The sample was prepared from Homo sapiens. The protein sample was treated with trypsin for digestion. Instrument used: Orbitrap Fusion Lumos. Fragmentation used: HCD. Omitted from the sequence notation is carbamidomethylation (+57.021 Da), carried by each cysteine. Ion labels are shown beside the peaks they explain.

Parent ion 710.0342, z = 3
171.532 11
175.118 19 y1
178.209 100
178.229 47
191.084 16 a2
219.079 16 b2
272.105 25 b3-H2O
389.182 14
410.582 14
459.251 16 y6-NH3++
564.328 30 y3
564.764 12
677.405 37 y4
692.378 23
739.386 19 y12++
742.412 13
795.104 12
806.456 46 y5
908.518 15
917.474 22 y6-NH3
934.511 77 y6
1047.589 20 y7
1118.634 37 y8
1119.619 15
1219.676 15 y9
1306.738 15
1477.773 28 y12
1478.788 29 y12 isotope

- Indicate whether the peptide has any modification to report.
  Yes. Present: a diglycine remnant of ubiquitin on K17.

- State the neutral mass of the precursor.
  Take the m/z, subtract 1.00728, multiply what remains by 3, and you get 2127.081 Da.

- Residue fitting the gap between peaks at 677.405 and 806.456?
  The interval measures 129.051 and matches glutamate (E), residue mass 129.043.

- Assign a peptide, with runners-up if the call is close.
  1. MSATFIGNSTAIQELFK(+114.04)R, probability 99%